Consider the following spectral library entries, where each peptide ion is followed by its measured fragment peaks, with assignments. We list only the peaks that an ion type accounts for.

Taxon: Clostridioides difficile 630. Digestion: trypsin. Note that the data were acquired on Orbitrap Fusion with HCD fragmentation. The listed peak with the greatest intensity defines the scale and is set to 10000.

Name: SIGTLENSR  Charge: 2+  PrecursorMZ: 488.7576
peak 158.0922 / 497 "y1-NH3",
peak 159.0761 / 439 "internal GT",
peak 173.1286 / 10000 "a2",
peak 175.1189 / 2341 "y1",
peak 201.1239 / 1493 "b2",
peak 245.1259 / 1537 "y2-NH3",
peak 262.1514 / 660 "y2",
peak 376.1937 / 795 "y3",
peak 505.2401 / 1168 "y4",
peak 618.3193 / 3072 "y5",
peak 719.3723 / 610 "y6",
peak 758.3789 / 970 "y7-H2O",
peak 759.3679 / 454 "y7-NH3",
peak 776.3911 / 8430 "y7"
Probability correct: 99%

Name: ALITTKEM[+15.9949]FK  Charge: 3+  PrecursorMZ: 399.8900
peak 147.1125 / 2186 "y1",
peak 157.1334 / 10000 "a2",
peak 185.1288 / 1445 "b2",
peak 294.1799 / 1095 "y2",
peak 349.6802 / 718 "y5++",
peak 377.2180 / 1966 "y3-CH4SO",
peak 418.7299 / 1256 "y7-CH4SO++",
peak 441.2168 / 1661 "y3",
peak 450.7311 / 1044 "y7++",
peak 506.2621 / 1716 "y4-CH4SO",
peak 507.2743 / 863 "y8++",
peak 552.2550 / 1040 "y4-H2O",
peak 570.2552 / 2547 "y4",
peak 634.3555 / 2234 "y5-CH4SO",
peak 698.3549 / 2309 "y5",
peak 799.4033 / 1680 "y6",
peak 836.4546 / 2842 "y7-CH4SO",
peak 900.4577 / 1473 "y7"
Probability correct: 99%

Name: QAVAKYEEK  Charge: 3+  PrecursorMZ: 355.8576
peak 147.1128 / 7063 "y1",
peak 171.1123 / 1770 "internal AV",
peak 182.0925 / 10000 "b2-H2O",
peak 183.0764 / 1798 "b2-NH3",
peak 200.1398 / 3906 "internal AK",
peak 258.1449 / 8840 "y2-H2O",
peak 265.1173 / 4887 "internal YE-CO",
peak 276.1554 / 6893 "y2",
peak 281.1606 / 6827 "b3-H2O",
peak 293.1129 / 6737 "internal YE",
peak 348.6828 / 2914 "y5++",
peak 352.1965 / 4684 "b4-H2O",
peak 384.1993 / 1470 "y6++",
peak 387.1869 / 8168 "y3-H2O",
peak 405.1979 / 2754 "y3",
peak 422.1551 / 1560 "internal YEE",
peak 550.2527 / 1768 "y4-H2O",
peak 568.2618 / 9885 "y4",
peak 696.3586 / 1404 "y5",
peak 767.3927 / 2129 "y6"
Probability correct: 99%